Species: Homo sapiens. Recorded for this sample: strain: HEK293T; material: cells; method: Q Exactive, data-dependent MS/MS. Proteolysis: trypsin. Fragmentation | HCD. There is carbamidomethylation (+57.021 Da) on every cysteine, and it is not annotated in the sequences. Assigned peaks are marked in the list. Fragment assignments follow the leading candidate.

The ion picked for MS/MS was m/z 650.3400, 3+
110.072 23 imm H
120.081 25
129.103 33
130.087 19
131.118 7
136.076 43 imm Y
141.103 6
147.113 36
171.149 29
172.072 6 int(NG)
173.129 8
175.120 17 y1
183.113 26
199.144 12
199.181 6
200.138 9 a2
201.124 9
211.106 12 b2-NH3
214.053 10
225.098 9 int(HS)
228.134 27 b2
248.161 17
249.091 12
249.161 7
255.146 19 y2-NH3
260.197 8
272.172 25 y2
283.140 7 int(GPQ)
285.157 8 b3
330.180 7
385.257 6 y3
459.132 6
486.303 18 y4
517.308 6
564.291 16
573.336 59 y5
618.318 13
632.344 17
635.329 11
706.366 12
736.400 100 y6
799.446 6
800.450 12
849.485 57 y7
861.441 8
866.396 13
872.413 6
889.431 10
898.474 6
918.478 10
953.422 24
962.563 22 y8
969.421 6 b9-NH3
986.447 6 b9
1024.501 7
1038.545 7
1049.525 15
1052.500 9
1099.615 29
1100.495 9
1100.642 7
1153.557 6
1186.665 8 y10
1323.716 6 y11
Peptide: LNGPQDHSHLLYSTIPR picked at isotope +1
Assignment confidence: 90%
PTMs: none
Chemical formula: C86H134N26O26
Cleavages seen: 12 of 16
Source protein: Catenin delta-1 (CTNND1, O60716)
Location: 85-101
Protein's organism: Homo sapiens
Neutral mass: 1947.998 Da (M+1 peak)
Order not shown by the fragments: L1-N2, P4-D6, S8-H9